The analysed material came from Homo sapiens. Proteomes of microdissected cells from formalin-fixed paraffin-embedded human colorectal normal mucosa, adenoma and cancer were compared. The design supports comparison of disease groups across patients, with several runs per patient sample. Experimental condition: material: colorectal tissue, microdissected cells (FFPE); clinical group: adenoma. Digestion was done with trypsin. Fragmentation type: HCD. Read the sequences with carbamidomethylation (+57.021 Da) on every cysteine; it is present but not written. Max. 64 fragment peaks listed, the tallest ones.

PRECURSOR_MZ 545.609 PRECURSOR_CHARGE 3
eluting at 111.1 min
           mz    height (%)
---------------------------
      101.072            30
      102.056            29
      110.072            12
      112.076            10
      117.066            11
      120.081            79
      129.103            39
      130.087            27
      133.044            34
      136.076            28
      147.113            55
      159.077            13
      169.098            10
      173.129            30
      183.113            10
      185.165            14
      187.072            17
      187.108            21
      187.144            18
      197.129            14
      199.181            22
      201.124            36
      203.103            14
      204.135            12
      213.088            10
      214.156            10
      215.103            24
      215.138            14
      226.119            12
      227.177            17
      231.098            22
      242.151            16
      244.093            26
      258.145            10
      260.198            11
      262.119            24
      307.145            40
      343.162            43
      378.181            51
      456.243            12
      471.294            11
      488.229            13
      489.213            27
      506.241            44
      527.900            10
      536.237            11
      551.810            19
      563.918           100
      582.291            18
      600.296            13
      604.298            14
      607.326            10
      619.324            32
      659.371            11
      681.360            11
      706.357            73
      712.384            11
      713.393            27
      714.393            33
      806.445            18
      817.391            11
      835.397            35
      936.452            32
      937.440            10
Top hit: VN(deam)QIGSVTESLQACK
ID confidence: 0.50
Also possible: VN(deam)QIGSVTESIQACK (0.50)
The I/L forms fit the peaks equally well.
Observed mass: 1633.805 Da
Annotation (top candidate):
| m/z | ion |
|---|---|
| 101.07 | Q immonium |
| 102.06 | E immonium |
| 129.10 | y1-H2O |
| 130.09 | y1-NH3 |
| 133.04 | C(cam) immonium |
| 147.11 | y1 |
| 187.11 | a2 |
| 215.10 | b2 |
| 258.15 | IGS internal |
| 307.15 | y2 |
| 343.16 | b3 |
| 378.18 | y3 |
| 456.24 | b4 |
| 488.23 | y4-H2O |
| 489.21 | y4-NH3 |
| 506.24 | y4 |
| 582.29 | b6-H2O |
| 600.30 | b6 |
| 619.32 | y5 |
| 681.36 | b7-H2O |
| 706.36 | y6 |
| 817.39 | y7-H2O |
| 835.40 | y7 |
| 936.45 | y8 |